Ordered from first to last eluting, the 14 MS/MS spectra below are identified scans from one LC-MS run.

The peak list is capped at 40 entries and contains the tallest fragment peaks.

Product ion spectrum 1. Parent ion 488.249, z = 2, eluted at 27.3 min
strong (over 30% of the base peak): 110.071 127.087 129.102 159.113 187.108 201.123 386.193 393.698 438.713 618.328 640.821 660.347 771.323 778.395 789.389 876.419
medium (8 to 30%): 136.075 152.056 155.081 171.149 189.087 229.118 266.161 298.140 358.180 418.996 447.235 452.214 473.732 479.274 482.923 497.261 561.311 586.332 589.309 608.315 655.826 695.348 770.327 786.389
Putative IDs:
1. VSEAAAHKY: almost certain, 99%
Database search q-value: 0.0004; Neutral mass: 974.483 Da; Residues the ladder does not order: H7-Y9
Assignments: 447.235 -> y3; 589.309 -> y5; 660.347 -> y6; 789.389 -> y7; 876.419 -> y8; 438.713 -> y8^2; 187.108 -> b2; 386.193 -> y7-H2O^2; 298.140 -> b3-H2O; 159.113 -> a2; 110.071 -> Imm-H; 136.075 -> Imm-Y

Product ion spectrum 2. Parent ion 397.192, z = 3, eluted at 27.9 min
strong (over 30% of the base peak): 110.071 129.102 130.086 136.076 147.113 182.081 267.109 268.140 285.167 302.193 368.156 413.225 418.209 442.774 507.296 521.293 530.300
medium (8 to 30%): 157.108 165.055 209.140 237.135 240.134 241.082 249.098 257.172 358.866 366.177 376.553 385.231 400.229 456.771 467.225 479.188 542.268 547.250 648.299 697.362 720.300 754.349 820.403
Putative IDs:
1. RQQETEHVY: almost certain, 99%
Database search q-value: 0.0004; Neutral mass: 1188.554 Da; Residues the ladder does not order: R1-Q2, H7-V8
Assignments: 182.081 -> y1; 418.209 -> y3; 547.250 -> y4; 648.299 -> y5; 285.167 -> b2; 413.225 -> b3; 542.268 -> b4; 268.140 -> b2-NH3; 754.349 -> b6-H2O; 257.172 -> a2; 385.231 -> a3; 366.177 -> int. EHV; 368.156 -> int. TEH; 467.225 -> int. TEHV; 110.071 -> Imm-H; 136.076 -> Imm-Y

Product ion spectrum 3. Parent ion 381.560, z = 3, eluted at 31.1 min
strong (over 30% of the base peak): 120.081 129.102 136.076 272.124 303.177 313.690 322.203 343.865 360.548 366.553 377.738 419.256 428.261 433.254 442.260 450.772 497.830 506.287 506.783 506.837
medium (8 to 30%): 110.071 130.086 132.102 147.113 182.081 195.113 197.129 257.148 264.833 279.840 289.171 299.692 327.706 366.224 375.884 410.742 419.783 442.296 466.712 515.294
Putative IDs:
1. RARELKEQL: almost certain, 99%
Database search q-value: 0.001; Neutral mass: 1141.658 Da; Residues the ladder does not order: R1-E4
Assignments: 132.102 -> y1; 257.148 -> b4^2; 313.690 -> b5^2; 377.738 -> b6^2; 442.260 -> b7^2; 506.287 -> b8^2; 433.254 -> b7-H2O^2; 375.884 -> prec-NH3^3

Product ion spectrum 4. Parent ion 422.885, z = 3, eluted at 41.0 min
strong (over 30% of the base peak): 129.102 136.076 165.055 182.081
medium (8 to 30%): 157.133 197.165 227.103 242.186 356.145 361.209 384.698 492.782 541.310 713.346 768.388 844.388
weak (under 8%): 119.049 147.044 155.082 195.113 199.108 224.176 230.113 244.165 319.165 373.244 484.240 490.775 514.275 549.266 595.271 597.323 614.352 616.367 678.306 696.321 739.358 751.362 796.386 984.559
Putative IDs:
1. KLPEEKTQMY: highly likely, 90%
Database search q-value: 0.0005; Neutral mass: 1265.633 Da; Residues the ladder does not order: K1-L2, P3-E5, K6-M9
Assignments: 182.081 -> y1; 242.186 -> b2; 597.323 -> b5; 224.176 -> b2-H2O; 356.145 -> int. PEE; 484.240 -> int. PEEK; 713.346 -> int. PEEKTQ; 136.076 -> Imm-Y

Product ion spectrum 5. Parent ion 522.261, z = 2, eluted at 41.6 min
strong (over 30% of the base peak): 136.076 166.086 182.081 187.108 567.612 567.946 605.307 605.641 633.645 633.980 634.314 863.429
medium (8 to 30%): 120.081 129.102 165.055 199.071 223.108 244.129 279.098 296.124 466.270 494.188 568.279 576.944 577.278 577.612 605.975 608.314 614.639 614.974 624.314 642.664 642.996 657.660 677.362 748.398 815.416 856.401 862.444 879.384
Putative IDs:
1. KVFQSSANY: highly likely, 90%
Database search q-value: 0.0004; Neutral mass: 1042.507 Da; Residues the ladder does not order: K1-S6
Assignments: 182.081 -> y1; 296.124 -> y2; 677.362 -> b6; 748.398 -> b7; 862.444 -> b8; 279.098 -> y2-NH3; 120.081 -> Imm-F; 136.076 -> Imm-Y

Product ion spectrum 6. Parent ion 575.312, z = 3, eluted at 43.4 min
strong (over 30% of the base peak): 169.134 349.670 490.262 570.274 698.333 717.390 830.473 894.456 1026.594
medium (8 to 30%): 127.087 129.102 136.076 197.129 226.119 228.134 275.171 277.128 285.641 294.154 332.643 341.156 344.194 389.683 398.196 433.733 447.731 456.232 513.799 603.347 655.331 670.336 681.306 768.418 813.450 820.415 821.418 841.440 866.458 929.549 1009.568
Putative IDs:
1. NRGQNQPVLNITNKQ: almost certain, 99%
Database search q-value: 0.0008; Neutral mass: 1722.914 Da; Residues the ladder does not order: N1-Q4, T12-N13, K14-Q15
Assignments: 275.171 -> y2; 490.262 -> y4; 603.347 -> y5; 717.390 -> y6; 830.473 -> y7; 929.549 -> y8; 1026.594 -> y9; 513.799 -> y9^2; 456.232 -> b4; 570.274 -> b5; 285.641 -> b5^2; 698.333 -> b6; 349.670 -> b6^2; 398.196 -> b7^2; 894.456 -> b8; 447.731 -> b8^2; 813.450 -> y7-NH3; 1009.568 -> y9-NH3; 277.128 -> b5-NH3^2; 681.306 -> b6-NH3; 341.156 -> b6-NH3^2; 389.683 -> b7-NH3^2; 670.336 -> a6; 866.458 -> a8; 169.134 -> int. PV-CO; 197.129 -> int. PV; 226.119 -> int. QP; 228.134 -> int. LN; 344.194 -> int. TNK

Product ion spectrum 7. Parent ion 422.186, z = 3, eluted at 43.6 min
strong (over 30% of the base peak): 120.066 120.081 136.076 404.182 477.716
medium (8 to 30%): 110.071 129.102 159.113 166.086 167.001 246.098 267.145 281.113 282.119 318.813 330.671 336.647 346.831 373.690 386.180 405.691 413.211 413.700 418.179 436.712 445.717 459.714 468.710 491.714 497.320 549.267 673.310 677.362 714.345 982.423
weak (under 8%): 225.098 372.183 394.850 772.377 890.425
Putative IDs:
1. GSHSM[+15.9949]RYFYT: almost certain, 99%
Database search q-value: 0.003; Neutral mass: 1263.536 Da; Residues the ladder does not order: G1-H3, S4-R6
Assignments: 120.066 -> y1; 282.119 -> b3; 336.647 -> b6^2; 418.179 -> b7^2; 982.423 -> b8; 491.714 -> b8^2; 110.071 -> Imm-H; 120.081 -> Imm-F; 136.076 -> Imm-Y

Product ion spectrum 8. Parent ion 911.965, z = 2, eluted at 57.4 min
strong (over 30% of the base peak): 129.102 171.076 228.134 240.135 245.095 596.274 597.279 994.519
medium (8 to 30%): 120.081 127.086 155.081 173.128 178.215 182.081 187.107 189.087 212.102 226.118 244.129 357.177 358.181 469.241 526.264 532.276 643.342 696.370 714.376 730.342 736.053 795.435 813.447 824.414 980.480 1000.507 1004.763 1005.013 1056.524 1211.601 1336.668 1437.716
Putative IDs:
1. ASVQTNEVGLKQADTVY: highly likely, 90%
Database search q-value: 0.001; Neutral mass: 1821.915 Da; Residues the ladder does not order: A1-Q4, N6-E7, G9-L10, K11-V16
Assignments: 182.081 -> y1; 824.414 -> y7; 994.519 -> y9; 1336.668 -> y12; 1437.716 -> y13; 730.342 -> b7; 240.135 -> b3-H2O; 469.241 -> b5-H2O

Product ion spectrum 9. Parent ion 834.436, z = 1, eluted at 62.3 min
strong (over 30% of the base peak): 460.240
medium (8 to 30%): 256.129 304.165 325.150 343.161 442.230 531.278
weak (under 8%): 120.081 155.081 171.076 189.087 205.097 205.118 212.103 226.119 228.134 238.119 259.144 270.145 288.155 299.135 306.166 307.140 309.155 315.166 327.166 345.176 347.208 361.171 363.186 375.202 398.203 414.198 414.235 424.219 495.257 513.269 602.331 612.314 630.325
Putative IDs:
1. FGVAPGTSV: almost certain, 99%
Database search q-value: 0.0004; Neutral mass: 833.429 Da; Residues the ladder does not order: F1-G2, S8-V9
Assignments: 205.118 -> y2; 306.166 -> y3; 363.186 -> y4; 460.240 -> y5; 531.278 -> y6; 205.097 -> b2; 304.165 -> b3; 375.202 -> b4; 630.325 -> b7; 288.155 -> y3-H2O; 345.176 -> y4-H2O; 442.230 -> y5-H2O; 513.269 -> y6-H2O; 612.314 -> b7-H2O; 347.208 -> a4; 602.331 -> a7; 155.081 -> int. PG; 171.076 -> int. TS-H2O; 189.087 -> int. TS; 226.119 -> int. APG; 228.134 -> int. GVA; 238.119 -> int. PGT-H2O; 256.129 -> int. PGT; 327.166 -> int. APGT; 343.161 -> int. PGTS; 120.081 -> Imm-F

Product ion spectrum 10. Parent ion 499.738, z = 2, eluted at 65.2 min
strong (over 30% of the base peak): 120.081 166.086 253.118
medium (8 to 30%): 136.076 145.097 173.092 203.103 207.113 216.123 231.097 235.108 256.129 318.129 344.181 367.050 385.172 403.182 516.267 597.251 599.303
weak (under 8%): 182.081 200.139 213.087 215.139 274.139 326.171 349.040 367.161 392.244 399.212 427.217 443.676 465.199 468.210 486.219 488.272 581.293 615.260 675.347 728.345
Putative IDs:
1. TATEITESF: almost certain, 99%
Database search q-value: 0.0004; Neutral mass: 997.461 Da; Residues the ladder does not order: T1-A2, T6-E7
Assignments: 166.086 -> y1; 253.118 -> y2; 173.092 -> b2; 274.139 -> b3; 403.182 -> b4; 516.267 -> b5; 235.108 -> y2-H2O; 465.199 -> y4-H2O; 256.129 -> b3-H2O; 385.172 -> b4-H2O; 599.303 -> b6-H2O; 728.345 -> b7-H2O; 145.097 -> a2; 488.272 -> a5; 203.103 -> int. TE-CO; 213.087 -> int. TE-H2O; 215.139 -> int. IT; 231.097 -> int. TE; 318.129 -> int. TES; 326.171 -> int. TEI-H2O; 344.181 -> int. TEI; 120.081 -> Imm-F

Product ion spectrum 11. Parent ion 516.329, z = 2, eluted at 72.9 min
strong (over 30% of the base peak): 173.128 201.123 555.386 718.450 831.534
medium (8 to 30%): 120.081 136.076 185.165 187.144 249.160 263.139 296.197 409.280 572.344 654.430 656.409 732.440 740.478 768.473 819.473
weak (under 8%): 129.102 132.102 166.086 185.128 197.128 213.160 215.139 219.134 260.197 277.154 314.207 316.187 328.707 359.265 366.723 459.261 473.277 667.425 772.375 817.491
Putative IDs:
1. SIIYPVVIK: almost certain, 99%
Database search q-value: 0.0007; Neutral mass: 1030.643 Da; Residues the ladder does not order: S1-I2, P5-V6, I8-K9
Assignments: 260.197 -> y2; 359.265 -> y3; 555.386 -> y5; 718.450 -> y6; 831.534 -> y7; 201.123 -> b2; 314.207 -> b3; 129.102 -> y1-H2O; 296.197 -> b3-H2O; 459.261 -> b4-H2O; 173.128 -> a2; 185.165 -> int. VI-CO; 197.128 -> int. PV; 213.160 -> int. VI; 249.160 -> int. IY-CO; 277.154 -> int. IY; 409.280 -> int. PVVI; 473.277 -> int. IYPV; 136.076 -> Imm-Y

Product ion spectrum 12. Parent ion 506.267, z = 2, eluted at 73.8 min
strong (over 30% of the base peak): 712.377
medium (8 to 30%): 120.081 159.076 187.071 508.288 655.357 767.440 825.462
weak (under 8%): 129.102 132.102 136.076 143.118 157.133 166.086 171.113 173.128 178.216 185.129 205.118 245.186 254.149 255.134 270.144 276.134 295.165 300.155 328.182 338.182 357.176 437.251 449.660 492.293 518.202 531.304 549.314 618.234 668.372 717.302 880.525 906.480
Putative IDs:
1. DALGFAVRY: almost certain, 99%
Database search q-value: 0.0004; Neutral mass: 1010.519 Da; Residues the ladder does not order: D1-A2, R8-Y9
Assignments: 338.182 -> y2; 437.251 -> y3; 508.288 -> y4; 655.357 -> y5; 328.182 -> y5^2; 712.377 -> y6; 825.462 -> y7; 187.071 -> b2; 300.155 -> b3; 357.176 -> b4; 159.076 -> a2; 143.118 -> int. LG-CO; 157.133 -> int. AL-CO; 171.113 -> int. LG; 185.129 -> int. AL; 276.134 -> int. GFA; 120.081 -> Imm-F; 136.076 -> Imm-Y

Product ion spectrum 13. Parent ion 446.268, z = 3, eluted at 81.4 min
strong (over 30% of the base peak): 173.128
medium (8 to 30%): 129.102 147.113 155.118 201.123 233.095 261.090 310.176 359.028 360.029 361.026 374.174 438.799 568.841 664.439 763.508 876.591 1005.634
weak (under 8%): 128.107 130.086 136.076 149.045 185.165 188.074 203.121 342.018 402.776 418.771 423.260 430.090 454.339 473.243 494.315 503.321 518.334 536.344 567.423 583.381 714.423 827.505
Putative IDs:
1. TVMELVKIIYK: almost certain, 99%
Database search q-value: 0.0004; Neutral mass: 1335.782 Da; Residues the ladder does not order: T1-V2
Assignments: 147.113 -> y1; 310.176 -> y2; 423.260 -> y3; 536.344 -> y4; 664.439 -> y5; 763.508 -> y6; 876.591 -> y7; 438.799 -> y7^2; 1005.634 -> y8; 503.321 -> y8^2; 568.841 -> y9^2; 201.123 -> b2; 129.102 -> y1-H2O; 130.086 -> y1-NH3; 518.334 -> y4-H2O; 494.315 -> y8-H2O^2; 173.128 -> a2; 233.095 -> int. ME-CO; 261.090 -> int. ME; 374.174 -> int. MEL; 454.339 -> int. LVKI; 473.243 -> int. VMEL; 136.076 -> Imm-Y

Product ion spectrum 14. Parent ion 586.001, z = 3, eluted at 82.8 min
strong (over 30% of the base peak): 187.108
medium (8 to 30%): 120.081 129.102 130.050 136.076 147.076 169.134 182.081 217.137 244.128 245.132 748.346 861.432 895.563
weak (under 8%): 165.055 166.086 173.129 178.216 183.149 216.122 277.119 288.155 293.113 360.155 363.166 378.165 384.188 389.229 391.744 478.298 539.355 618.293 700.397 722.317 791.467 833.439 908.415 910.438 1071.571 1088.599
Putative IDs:
1. MESRIMIPLKISPLQ: highly likely, 90%
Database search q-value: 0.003; Neutral mass: 1754.981 Da; Residues the ladder does not order: M1-M6, P8-L9, K10-S12, P13-L14
Assignments: 147.076 -> y1; 895.563 -> y8; 748.346 -> b6; 861.432 -> b7; 1071.571 -> b9; 700.397 -> b12^2; 130.050 -> y1-NH3; 833.439 -> a7; 539.355 -> int. PLKIS

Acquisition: Derived from Homo sapiens. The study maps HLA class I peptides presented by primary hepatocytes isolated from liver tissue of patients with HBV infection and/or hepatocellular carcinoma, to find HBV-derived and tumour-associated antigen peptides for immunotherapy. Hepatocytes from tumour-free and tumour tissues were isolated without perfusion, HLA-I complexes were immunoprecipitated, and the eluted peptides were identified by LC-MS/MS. Sample conditions: extract: HLA-I bound peptides (immunoprecipitation). No protease step here; the peptides were measured undigested. Fragmentation by HCD; spectra measured on Orbitrap Fusion Lumos.